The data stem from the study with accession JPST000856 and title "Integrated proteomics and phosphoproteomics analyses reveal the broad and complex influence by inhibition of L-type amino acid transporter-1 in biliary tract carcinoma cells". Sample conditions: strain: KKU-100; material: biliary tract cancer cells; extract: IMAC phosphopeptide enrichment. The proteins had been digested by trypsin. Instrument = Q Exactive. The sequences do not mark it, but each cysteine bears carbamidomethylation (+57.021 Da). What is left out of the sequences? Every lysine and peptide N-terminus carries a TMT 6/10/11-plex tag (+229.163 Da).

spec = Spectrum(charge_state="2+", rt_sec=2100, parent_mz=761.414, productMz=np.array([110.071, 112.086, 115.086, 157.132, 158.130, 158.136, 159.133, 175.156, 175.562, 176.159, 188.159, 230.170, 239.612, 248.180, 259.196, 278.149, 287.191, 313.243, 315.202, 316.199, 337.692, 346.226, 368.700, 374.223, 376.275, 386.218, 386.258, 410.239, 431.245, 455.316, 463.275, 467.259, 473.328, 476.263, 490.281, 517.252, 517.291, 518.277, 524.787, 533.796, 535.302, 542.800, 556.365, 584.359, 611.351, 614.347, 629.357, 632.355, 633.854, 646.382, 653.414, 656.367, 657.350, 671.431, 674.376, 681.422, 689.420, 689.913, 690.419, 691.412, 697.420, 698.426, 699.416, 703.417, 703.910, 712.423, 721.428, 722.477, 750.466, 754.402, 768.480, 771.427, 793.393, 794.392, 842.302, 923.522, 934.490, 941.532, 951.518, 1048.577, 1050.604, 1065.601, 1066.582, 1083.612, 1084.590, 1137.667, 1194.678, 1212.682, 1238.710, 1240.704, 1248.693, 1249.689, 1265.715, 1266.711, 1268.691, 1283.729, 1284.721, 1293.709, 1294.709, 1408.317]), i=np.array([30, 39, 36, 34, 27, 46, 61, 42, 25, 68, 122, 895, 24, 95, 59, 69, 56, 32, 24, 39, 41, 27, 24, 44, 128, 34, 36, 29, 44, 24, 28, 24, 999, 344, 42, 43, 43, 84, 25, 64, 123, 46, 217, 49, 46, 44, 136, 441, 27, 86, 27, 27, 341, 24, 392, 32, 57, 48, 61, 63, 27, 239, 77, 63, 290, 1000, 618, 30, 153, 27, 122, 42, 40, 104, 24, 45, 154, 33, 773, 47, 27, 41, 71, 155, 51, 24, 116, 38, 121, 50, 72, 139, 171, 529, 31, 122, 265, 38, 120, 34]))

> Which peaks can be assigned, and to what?
376.275  y1 +K
473.328  y2 +P
287.191  b1 +G
374.223  b2 +S
431.245  b3 +G
518.277  b4 +S
674.376  b5 +R
337.692  b5++
771.427  b6 +P
386.218  b6++
455.316  y2-H2O
556.365  y3-H3PO4
653.414  y4-H3PO4
750.466  y5-H3PO4
656.367  b5-H2O
657.350  b5-NH3
754.402  b6-NH3
951.518  b8-H3PO4
476.263  b8-H3PO4++
1048.577  b9-H3PO4
524.787  b9-H3PO4++
259.196  a1
346.226  a2
490.281  a4
646.382  a5
712.423  precursor-H3PO4++
112.086  imm R-NH3
230.170  tag ion

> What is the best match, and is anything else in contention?
GSGSRPPT(ph)PK, probability 0.99

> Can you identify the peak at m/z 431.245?
The peak at m/z 431.245 belongs to b3, i.e. the first 3 residues (GSG), charge 1+.

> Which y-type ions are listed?
y1 and y2.

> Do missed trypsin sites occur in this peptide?
There are none.

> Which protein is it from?
Serine/threonine-protein kinase VRK3 (VRK3, Q8IV63), residues 97 to 106.